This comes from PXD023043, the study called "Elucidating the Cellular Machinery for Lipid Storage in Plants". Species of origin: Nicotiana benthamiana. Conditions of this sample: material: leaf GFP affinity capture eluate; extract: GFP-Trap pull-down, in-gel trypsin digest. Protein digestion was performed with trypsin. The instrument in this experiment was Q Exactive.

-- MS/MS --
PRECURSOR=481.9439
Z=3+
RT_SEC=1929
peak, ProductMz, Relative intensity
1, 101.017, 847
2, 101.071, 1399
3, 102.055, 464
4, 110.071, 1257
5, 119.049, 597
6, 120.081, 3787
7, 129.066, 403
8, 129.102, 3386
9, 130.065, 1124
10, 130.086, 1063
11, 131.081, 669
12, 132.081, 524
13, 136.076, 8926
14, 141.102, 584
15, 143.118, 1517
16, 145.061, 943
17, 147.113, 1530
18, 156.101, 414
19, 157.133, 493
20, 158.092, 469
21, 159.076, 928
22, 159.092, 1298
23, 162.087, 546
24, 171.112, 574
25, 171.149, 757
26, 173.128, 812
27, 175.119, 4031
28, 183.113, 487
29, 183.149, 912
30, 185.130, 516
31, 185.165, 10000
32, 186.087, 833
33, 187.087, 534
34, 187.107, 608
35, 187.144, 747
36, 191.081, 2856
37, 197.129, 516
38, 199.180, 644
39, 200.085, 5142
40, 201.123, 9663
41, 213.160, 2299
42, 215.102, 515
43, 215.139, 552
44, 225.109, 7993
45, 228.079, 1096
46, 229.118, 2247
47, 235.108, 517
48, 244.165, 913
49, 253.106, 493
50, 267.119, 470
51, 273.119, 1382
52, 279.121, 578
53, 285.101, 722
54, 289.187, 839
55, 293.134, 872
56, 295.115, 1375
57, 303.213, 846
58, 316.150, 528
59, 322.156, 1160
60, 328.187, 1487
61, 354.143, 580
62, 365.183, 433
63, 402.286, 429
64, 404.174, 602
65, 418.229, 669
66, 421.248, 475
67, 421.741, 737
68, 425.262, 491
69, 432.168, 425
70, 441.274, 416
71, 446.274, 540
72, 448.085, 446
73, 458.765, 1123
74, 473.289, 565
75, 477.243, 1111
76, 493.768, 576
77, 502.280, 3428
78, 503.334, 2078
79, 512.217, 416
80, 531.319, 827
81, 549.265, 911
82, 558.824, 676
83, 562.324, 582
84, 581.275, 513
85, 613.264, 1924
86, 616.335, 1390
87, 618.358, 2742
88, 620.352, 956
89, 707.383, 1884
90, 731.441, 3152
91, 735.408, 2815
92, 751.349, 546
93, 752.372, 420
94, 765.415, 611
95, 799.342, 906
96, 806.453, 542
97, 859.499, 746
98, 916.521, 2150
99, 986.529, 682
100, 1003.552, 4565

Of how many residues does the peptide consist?
13 residues.

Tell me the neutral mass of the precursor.
Using (m/z − 1.00728) × 3, the mass is 1442.810 Da.

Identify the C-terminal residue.
It is arginine (R).

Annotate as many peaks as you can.
m/z 175.119: y1
m/z 303.213: y2
m/z 402.286: y3
m/z 503.334: y4
m/z 618.358: y5
m/z 731.441: y6
m/z 859.499: y7
m/z 916.521: y8
m/z 458.765: y8 2+
m/z 1003.552: y9
m/z 502.280: y9 2+
m/z 558.824: y10 2+
m/z 616.335: y11 2+
m/z 213.160: b2
m/z 328.187: b3
m/z 441.274: b4
m/z 158.092: y1-NH3
m/z 421.248: y7-H2O 2+
m/z 421.741: y7-NH3 2+
m/z 986.529: y9-NH3
m/z 493.768: y9-NH3 2+
m/z 185.165: a2
m/z 273.119: internal-SGQ
m/z 316.150: internal-DIS
m/z 101.071: imm Q

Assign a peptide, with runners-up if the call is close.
{"LVDISGQLDTVKR": "confident"}